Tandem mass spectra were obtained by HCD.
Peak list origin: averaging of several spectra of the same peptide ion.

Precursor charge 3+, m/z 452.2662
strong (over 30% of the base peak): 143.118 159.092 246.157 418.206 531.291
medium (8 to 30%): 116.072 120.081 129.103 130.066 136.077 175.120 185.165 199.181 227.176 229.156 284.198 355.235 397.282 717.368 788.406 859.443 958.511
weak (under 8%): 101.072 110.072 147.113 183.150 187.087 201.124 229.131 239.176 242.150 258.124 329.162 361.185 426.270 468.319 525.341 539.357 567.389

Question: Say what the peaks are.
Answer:
y_1 +R: 175.120
y_2 +A: 246.157
y_3 +D: 361.185
y_4 +G: 418.206
y_5 +L: 531.291
y_6 +W: 717.368
y_7 +A: 788.406
y_8 +A: 859.443
y_9 +V: 958.511
b_3 +AVI: 284.198
b_4 +L: 397.282
b_6 +VA: 567.389
y_2-NH3: 229.131
a_2: 143.118
internal IL-CO: 199.181
internal IL: 227.176
internal VAA: 242.150
internal AW: 258.124
internal AAW: 329.162
internal LVAA: 355.235
W immonium: 159.092

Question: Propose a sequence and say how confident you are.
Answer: {"AVILVAAWLGDAR": "near certain, 99%"}

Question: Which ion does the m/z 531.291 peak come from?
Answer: Assignment for m/z 531.291: y_5, i.e. the last 5 residues (LGDAR), charge 1+.

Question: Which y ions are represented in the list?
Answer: y1, y2, y3, y4, y5, y6, y7, y8 and y9.